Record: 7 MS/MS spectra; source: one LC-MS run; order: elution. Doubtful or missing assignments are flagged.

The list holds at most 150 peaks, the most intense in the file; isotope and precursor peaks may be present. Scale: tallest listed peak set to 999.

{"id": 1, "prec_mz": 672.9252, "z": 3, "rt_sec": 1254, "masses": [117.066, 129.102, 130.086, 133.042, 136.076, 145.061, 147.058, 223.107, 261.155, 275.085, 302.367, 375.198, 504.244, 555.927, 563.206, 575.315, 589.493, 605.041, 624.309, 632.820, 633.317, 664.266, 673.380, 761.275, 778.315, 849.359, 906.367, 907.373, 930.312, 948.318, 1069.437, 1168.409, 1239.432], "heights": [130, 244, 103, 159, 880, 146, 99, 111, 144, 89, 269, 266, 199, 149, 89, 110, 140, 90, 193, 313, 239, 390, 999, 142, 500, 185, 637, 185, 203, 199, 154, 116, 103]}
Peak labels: 136.076: immonium Y; 906.367: y9; 778.315: y7; 664.266: y6; 375.198: y4; 129.102: y1-H2O; 930.312: b9-H2O; 504.244: y5; 948.318: b9; 907.373: y9 13C; 849.359: y8; 133.042: immonium C(cam); 1069.437: y10; 145.061: b2; 261.155: y3; 761.275: y7-NH3; 117.066: a2; 1168.409: b11; 1239.432: b12; 130.086: y1-NH3; 275.085: int(NC(+57.02))
Proposed peptides:
- SGC(+71.04)SGHC(+57.02)TSYGANC(+57.02)ENGGK: leaning

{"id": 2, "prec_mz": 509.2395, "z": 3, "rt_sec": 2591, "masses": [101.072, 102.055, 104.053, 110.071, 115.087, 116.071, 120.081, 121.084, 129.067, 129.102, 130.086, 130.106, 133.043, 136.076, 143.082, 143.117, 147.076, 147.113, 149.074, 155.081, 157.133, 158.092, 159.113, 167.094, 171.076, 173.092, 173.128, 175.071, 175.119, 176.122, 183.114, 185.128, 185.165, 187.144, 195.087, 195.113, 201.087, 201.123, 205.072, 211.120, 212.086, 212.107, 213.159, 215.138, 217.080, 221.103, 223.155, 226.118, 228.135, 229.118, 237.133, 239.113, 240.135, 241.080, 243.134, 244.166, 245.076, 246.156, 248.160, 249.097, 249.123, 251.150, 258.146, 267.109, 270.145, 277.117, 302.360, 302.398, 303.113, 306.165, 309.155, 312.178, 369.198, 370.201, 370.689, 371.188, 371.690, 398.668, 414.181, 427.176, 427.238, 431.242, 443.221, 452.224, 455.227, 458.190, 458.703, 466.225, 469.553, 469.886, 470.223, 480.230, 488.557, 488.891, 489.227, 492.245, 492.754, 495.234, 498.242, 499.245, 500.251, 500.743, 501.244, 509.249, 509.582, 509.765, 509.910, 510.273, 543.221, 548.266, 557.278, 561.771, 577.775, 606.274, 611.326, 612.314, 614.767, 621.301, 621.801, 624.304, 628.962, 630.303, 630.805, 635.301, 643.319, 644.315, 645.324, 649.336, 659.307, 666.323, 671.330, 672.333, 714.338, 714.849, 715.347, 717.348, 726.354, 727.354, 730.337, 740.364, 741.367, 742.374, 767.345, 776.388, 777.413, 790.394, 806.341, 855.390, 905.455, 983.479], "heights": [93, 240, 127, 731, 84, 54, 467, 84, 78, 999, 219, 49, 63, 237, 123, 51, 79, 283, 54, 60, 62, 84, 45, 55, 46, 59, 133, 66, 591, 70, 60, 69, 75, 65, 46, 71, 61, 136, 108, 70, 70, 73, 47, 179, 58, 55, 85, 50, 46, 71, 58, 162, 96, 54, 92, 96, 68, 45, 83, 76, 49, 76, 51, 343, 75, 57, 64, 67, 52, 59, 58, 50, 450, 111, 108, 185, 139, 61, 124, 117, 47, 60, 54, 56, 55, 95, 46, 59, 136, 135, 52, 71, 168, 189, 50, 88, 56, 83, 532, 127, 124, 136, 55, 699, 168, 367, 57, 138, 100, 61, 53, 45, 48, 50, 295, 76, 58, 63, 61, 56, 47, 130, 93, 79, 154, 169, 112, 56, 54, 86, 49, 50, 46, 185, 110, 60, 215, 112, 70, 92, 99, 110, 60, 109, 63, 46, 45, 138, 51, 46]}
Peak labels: 110.071: immonium H; 175.119: y1; 498.242: y4; 120.081: immonium F; 369.198: y3; 267.109: b2; 611.326: y5; 102.055: a1; 726.354: y6; 239.113: a2; 855.390: y7; 630.303: y10++; 499.245: y4 13C; 414.181: b3; 727.354: y6 13C; 370.201: y3 13C; 543.221: b4; 458.190: b7++; 630.805: y10++ 13C; 492.245: y8++; 158.092: y1-NH3; 121.084: immonium F 13C; 249.097: b2-H2O; 480.230: y4-H2O; 176.122: y1 13C; 621.301: y10-H2O++; 548.266: y9-NH3++; 621.801: y10-H2O++ 13C; 306.165: y5++; 466.225: y11+++; 492.754: y8++ 13C; 312.178: y2; 983.479: y8
Proposed peptides:
- (+27.99)-THFEKEDLEGHR: leaning
- T(+27.99)HFEKEDLEGHR: doubtful

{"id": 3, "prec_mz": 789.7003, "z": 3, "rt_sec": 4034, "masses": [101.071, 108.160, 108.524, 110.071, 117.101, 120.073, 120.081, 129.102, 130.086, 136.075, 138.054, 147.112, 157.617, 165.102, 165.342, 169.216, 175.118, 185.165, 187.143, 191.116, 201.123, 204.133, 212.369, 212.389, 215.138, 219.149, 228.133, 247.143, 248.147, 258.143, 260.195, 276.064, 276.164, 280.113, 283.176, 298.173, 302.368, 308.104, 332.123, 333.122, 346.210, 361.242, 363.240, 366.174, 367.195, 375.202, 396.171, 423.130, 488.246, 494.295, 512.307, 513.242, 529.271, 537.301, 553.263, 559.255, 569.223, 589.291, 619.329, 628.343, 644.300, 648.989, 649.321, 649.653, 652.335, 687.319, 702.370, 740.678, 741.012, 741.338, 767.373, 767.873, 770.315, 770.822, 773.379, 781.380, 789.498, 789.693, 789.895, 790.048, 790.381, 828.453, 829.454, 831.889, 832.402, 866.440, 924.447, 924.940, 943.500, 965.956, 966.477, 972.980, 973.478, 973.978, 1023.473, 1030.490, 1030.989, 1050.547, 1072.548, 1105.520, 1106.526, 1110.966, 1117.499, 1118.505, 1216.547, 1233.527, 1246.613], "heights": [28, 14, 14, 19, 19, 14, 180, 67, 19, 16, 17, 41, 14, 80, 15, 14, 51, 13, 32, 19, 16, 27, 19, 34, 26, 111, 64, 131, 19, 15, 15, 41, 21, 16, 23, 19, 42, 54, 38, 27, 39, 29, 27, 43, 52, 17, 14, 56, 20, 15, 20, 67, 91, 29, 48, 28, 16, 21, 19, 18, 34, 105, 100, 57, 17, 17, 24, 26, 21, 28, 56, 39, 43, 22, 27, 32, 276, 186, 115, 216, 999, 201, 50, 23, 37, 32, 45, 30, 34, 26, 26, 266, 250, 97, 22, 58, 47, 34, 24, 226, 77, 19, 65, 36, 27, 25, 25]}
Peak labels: 972.980: y16++; 973.478: y16++ 13C; 828.453: y7; 789.693: precursor+++; 120.081: immonium F; 648.989: y16+++; 649.321: y16+++ 13C; 973.978: y16++ 13C2; 1030.490: y17++; 649.653: y16+++ 13C2; 423.130: b3; 767.373: y12++; 308.104: b2; 175.118: y1; 829.454: y7 13C; 1030.989: y17++ 13C; 924.447: y15++; 770.315: b12++; 767.873: y12++ 13C; 832.402: y13++ 13C; 924.940: y15++ 13C; 741.338: y18+++ 13C2; 101.071: immonium Q; 740.678: y18+++; 1233.527: b10-NH3; 831.889: y13++; 283.176: int(PGK); 770.822: b12++ 13C; 741.012: y18+++ 13C; 687.319: y17+++; 136.075: immonium Y; 280.113: a2
Proposed peptides:
- FC(+57.02)DPGKEYRPC(+71.04)DPQLVSER: leaning

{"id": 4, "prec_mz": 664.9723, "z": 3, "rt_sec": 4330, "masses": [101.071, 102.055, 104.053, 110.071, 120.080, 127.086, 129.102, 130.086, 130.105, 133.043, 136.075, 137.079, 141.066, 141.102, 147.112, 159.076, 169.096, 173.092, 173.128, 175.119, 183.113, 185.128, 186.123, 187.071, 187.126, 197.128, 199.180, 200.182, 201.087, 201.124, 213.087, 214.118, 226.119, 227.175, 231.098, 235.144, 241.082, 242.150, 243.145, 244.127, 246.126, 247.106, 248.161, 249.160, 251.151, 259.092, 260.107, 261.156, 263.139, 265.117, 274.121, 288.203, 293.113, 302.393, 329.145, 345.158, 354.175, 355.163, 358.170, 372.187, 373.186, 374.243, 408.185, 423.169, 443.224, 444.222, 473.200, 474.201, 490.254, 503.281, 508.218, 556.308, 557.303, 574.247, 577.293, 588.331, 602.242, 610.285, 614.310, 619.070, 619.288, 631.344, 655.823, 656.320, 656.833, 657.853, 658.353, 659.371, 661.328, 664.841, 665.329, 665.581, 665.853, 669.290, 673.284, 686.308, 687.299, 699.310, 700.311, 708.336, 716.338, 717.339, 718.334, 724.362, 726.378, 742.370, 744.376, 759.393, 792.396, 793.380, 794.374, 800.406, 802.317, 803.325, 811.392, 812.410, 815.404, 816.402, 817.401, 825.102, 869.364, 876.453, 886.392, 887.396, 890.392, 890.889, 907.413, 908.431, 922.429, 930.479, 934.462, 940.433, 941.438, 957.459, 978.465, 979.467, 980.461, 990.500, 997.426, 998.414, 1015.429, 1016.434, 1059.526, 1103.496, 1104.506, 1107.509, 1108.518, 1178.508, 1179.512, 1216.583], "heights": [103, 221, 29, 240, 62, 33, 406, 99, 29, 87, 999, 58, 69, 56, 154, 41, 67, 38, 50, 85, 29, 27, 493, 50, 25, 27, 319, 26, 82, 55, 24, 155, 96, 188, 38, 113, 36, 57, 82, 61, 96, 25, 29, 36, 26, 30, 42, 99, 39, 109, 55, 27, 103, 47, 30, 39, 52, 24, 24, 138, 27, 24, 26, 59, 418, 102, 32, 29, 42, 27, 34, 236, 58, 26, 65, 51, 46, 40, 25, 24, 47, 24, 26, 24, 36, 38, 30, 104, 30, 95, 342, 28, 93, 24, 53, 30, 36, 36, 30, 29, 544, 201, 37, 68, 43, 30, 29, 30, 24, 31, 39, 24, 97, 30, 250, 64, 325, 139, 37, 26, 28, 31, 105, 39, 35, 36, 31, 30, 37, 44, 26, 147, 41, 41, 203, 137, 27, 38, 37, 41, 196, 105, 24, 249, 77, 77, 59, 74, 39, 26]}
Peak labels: 136.075: immonium Y; 716.338: y6; 186.123: a2; 443.224: y4; 129.102: y1-H2O; 815.404: y7; 556.308: y5; 102.055: immonium E; 978.465: y8; 717.339: y6 13C; 1015.429: b9; 214.118: b2; 147.112: y1; 816.402: y7 13C; 372.187: y3; 979.467: y8 13C; 235.144: int(YV-CO); 265.117: int(EY-CO); 886.392: b8; 1016.434: b9 13C; 293.113: int(EY); 444.222: int(VC(+57.02)IA); 261.156: y2; 130.086: y1-NH3; 246.126: int(C(+57.02)I-CO); 133.043: immonium C(cam); 201.087: int(EA); 243.145: y2-H2O; 1107.509: y9; 244.127: y2-NH3; 1108.518: y9 13C; 423.169: int(YVC(+57.02)); 137.079: immonium Y 13C; 557.303: y5 13C; 274.121: int(C(+57.02)I); 354.175: y3-H2O; 260.107: int(VC(+57.02)); 998.414: b9-NH3; 887.396: b8 13C; 345.158: int(C(+57.02)IA); 263.139: int(YV); 173.092: int(EA-CO); 718.334: y6 13C2; 997.426: b9-H2O; 817.401: y7 13C2; 699.310: y6-NH3; 890.889: y15++ 13C; 890.392: y15++; 508.218: b9++; 473.200: int(DKND); 700.311: y6-NH3 13C; 329.145: b3; 686.308: b6; 130.105: y1-H2O 13C; 869.364: b8-NH3; 185.128: int(IA); 980.461: y8 13C2; 373.186: int(VC(+57.02)I); 408.185: b7++; 187.126: a2 13C; 669.290: b6-NH3; 355.163: y3-NH3; 358.170: int(DKN)
Proposed peptides:
- NVDKNDEAEYVC(+57.02)IAE(-18.01)NK: fairly confident

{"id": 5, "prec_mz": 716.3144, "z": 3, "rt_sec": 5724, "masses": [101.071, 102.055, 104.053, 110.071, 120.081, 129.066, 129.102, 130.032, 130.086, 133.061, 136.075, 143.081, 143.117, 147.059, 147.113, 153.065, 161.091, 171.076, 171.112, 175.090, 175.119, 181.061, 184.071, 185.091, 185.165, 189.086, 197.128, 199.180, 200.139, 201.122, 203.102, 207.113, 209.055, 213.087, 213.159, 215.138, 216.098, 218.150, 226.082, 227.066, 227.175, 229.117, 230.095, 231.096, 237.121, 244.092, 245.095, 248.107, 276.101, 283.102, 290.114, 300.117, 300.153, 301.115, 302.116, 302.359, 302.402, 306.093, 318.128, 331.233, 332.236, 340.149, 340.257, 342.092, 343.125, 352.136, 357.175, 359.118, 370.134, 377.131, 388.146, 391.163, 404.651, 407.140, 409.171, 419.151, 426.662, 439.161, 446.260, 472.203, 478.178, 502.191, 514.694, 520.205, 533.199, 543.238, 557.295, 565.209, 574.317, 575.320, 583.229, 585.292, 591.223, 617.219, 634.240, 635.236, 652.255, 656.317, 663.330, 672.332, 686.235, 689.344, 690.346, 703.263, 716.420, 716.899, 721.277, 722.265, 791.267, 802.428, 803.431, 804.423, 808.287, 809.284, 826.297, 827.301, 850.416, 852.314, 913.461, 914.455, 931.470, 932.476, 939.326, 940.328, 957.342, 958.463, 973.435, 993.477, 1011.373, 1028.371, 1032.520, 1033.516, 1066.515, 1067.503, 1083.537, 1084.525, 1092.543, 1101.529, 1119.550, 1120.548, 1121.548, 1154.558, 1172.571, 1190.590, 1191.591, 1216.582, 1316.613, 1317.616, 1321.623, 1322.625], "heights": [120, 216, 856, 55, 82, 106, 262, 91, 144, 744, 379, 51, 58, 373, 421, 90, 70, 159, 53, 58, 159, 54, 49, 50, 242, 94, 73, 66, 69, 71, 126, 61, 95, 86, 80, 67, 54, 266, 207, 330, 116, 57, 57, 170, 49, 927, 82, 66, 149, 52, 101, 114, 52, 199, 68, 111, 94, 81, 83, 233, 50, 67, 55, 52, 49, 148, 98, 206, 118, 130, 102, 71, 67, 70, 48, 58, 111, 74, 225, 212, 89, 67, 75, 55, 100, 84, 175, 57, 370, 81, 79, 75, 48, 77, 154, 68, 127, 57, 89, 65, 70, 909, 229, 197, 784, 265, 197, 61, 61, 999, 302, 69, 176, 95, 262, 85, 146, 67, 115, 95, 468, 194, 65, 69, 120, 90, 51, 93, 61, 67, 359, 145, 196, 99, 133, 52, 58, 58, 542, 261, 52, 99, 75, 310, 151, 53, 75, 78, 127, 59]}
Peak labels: no ion series assigned
Proposed peptides: no peptide assigned

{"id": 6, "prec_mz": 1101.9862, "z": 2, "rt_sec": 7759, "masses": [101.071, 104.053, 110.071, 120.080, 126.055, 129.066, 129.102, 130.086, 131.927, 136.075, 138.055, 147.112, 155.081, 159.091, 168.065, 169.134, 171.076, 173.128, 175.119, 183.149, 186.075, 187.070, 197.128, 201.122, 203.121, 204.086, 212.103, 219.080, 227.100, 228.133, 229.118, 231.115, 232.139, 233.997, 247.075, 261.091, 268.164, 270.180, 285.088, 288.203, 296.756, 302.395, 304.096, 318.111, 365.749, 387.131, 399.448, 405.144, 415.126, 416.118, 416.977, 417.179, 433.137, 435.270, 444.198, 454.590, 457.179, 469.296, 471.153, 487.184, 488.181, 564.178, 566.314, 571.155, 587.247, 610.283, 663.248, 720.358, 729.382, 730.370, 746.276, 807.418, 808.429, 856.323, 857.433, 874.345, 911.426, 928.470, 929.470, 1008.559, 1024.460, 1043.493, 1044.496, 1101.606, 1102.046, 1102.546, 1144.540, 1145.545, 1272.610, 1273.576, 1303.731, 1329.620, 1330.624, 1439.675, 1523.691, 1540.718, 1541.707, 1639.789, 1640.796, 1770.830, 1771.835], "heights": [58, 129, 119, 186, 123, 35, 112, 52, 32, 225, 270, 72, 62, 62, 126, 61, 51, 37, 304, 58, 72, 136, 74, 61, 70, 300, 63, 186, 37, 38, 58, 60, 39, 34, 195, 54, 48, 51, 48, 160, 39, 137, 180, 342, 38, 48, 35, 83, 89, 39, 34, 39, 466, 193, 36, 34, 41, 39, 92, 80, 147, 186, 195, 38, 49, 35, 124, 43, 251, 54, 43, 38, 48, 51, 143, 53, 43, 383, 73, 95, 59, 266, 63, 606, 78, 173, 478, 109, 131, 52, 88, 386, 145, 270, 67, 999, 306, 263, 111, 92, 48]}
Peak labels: 1540.718: y13; 1144.540: y9; 433.137: b4; 1329.620: y11; 928.470: y7; 318.111: int(MGE); 1541.707: y13 13C; 175.119: y1; 1439.675: y12-H2O; 1043.493: y8; 1639.789: y14; 729.382: y5; 136.075: immonium Y; 247.075: b2; 566.314: y4; 435.270: y3; 219.080: a2; 120.080: immonium F; 564.178: b5; 304.096: b3; 288.203: y2; 1330.624: y11 13C; 857.433: y6; 187.070: int(GE); 1272.610: y10; 104.053: immonium M; 663.248: b6; 1640.796: y14 13C; 1145.545: y9 13C; 1770.830: y15; 415.126: b4-H2O; 405.144: a4; 929.470: y7 13C; 203.121: int(MV-CO); 1523.691: y13-NH3; 1044.496: y8 13C; 212.103: int(T(-18.01)Q); 231.115: int(MV); 101.071: immonium Q; 261.091: int(EM); 874.345: b8; 856.323: b8-H2O; 1771.835: y15 13C; 746.276: b7; 417.179: int(GEMV)
Proposed peptides:
- DMGEMVT(-18.01)QGQTDAQYMFLR: tentative

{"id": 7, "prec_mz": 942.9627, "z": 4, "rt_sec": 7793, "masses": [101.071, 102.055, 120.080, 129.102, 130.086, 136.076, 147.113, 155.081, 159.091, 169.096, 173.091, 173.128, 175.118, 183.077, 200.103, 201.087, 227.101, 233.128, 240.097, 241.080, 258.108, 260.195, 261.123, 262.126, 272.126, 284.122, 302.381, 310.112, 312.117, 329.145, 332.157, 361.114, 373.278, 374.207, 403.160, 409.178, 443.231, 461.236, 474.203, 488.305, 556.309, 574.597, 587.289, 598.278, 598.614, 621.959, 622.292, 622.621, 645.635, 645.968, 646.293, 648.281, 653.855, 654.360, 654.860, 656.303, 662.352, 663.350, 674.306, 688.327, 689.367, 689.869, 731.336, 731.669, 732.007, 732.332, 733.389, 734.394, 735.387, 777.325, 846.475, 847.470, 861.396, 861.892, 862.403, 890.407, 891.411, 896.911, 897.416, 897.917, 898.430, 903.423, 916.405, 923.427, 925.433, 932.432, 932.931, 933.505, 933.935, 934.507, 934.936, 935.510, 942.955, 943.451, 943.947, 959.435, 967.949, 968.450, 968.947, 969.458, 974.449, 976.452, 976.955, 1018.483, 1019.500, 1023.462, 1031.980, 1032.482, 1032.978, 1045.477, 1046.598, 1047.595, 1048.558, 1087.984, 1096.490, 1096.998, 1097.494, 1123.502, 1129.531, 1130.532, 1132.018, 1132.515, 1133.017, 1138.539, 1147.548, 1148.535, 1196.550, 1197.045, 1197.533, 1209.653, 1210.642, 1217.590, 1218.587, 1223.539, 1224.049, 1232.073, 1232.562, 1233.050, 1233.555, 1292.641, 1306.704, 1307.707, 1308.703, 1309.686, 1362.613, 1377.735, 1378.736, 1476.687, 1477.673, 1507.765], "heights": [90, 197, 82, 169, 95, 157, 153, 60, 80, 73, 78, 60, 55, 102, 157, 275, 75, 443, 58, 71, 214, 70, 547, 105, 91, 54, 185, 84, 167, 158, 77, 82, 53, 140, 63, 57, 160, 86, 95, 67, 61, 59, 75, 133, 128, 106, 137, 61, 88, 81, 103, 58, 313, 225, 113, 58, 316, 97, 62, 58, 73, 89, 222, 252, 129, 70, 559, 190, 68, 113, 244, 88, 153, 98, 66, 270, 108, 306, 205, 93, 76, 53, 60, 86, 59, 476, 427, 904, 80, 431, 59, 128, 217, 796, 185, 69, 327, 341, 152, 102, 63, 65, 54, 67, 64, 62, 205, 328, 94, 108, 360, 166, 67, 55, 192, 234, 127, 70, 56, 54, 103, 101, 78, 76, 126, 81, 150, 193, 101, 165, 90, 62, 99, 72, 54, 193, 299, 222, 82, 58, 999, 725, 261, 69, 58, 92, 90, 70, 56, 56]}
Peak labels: 1306.704: y11; 933.505: y8; 1307.707: y11 13C; 733.389: y6; 261.123: int(PY); 932.432: b17++; 233.128: int(PY-CO); 934.507: y8 13C; 932.931: b17++ 13C; 1046.598: y9; 968.450: b18++ 13C; 1032.482: b19++ 13C; 967.949: b18++; 662.352: y5; 653.855: y11++; 896.911: b16++; 201.087: int(EA); 890.407: b8; 1308.703: y11 13C2; 731.669: b20+++ 13C; 846.475: y7; 1096.998: b20++ 13C; 654.360: y11++ 13C; 731.336: b20+++; 942.955: precursor++++; 258.108: int(QE); 897.416: b16++ 13C; 1031.980: b19++; 102.055: immonium E; 1197.045: b22++ 13C; 1096.490: b20++; 734.394: y6 13C; 129.102: y1-H2O; 1047.595: y9 13C; 1209.653: y10; 329.145: int(AQE); 200.103: int(AQ); 136.076: immonium Y; 147.113: y1; 861.396: b15++; 968.947: b18++ 13C2; 1196.550: b22++; 374.207: int(PYI); 622.292: b17+++ 13C; 598.278: b16+++; 732.007: b20+++ 13C2; 935.510: y8 13C2; 598.614: b16+++ 13C; 1097.494: b20++ 13C2; 1147.548: b10; 777.325: b7; 654.860: y11++ 13C2; 891.411: b8 13C; 621.959: b17+++; 262.126: int(PY) 13C; 646.293: b18+++ 13C2; 1132.018: b21++; 183.077: int(EA-H2O); 969.458: b18++ 13C3; 1197.533: b22++ 13C2; 1132.515: b21++ 13C; 861.892: b15++ 13C; 663.350: y5 13C; 130.086: y1-NH3; 474.203: int(IAC(+71.04)D); 1032.978: b19++ 13C2; 897.917: b16++ 13C2; 1377.735: y12; 272.126: int(AEA); 1378.736: y12 13C; 1210.642: y10 13C; 101.071: immonium Q; 689.869: y12++ 13C; 645.635: b18+++; 847.470: y7 13C; 461.236: int(PYIS); 923.427: b17-H2O++; 361.114: int(AC(+71.04)D); 120.080: immonium F; 1148.535: b10 13C; 645.968: b18+++ 13C; 173.091: int(EA-CO); 1133.017: b21++ 13C2; 332.157: int(APY); 898.430: b16++ 13C3; 227.101: int(EP); 169.096: int(AP); 689.367: y12++; 1223.539: b23-NH3++; 1123.502: b21-NH3++; 260.195: y2; 732.332: b20+++ 13C3; 1309.686: y11 13C3; 959.435: b18-NH3++; 735.387: y6 13C2; 488.305: y4; 862.403: a8; 403.160: int(C(+71.04)DL); 1023.462: b19-NH3++; 622.621: b17+++ 13C2; 574.597: b15+++; 648.281: b6; 240.097: int(QE-H2O); 688.327: b19+++; 1129.531: b10-H2O; 1130.532: b10-H2O 13C; 1224.049: b23-NH3++ 13C; 373.278: y3
Proposed peptides:
- TSDSKEEIKEPESFNAAAQEAEAPYISIAC(+71.04)DLIK: fairly confident

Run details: Species listed for the study: Mus musculus and Rattus norvegicus. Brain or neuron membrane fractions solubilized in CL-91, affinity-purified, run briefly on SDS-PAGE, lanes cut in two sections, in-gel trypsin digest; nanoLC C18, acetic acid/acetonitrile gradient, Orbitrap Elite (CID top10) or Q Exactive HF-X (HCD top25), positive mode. Experimental condition: material: brain membrane fraction; treatment: none (input membranes); method: Q Exactive HF-X, HCD top25. Cleavage enzyme: trypsin. Fragmentation method: HCD.